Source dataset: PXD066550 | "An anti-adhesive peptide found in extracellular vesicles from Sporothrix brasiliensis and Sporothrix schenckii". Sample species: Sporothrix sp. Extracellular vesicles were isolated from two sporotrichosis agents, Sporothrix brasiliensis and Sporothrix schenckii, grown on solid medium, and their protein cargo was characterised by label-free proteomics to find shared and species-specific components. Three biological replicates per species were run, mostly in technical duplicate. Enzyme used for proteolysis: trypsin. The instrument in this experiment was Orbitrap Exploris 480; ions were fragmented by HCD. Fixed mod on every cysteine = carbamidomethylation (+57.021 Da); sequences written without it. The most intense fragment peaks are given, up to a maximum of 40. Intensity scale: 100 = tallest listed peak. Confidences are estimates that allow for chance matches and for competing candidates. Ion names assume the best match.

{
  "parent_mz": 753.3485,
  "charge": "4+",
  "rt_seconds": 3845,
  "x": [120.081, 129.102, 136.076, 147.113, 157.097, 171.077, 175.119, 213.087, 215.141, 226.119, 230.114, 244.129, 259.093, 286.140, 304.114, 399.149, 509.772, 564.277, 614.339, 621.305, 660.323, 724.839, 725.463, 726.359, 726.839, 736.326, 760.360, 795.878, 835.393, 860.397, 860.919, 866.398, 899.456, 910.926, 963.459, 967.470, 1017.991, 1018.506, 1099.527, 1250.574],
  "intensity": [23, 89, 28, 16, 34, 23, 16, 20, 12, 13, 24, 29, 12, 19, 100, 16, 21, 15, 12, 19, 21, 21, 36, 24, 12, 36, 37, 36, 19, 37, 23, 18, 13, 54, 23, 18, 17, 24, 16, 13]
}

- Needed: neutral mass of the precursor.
  (m/z − 1.00728) × 4 = 3009.365 Da.

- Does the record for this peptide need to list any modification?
  None.

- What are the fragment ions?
  y_1	147.113
y_8++	509.772
y_11++	660.323
y_12++	724.839
y_13++	760.360
y_14++	795.878
y_15++	860.397
y_16++	910.926
y_17++	967.470
y_18++	1017.991
y_19++	1099.527
b_2	157.097
b_3	286.140
a_2	129.102
internal PD	213.087
internal TL	215.141
internal EE	259.093
internal EPDG	399.149
immonium F	120.081
immonium Y	136.076

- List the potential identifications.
  GVEEPDGEYTLTEAAEGEDGEERRPFK
Assignment confidence: confident, 99%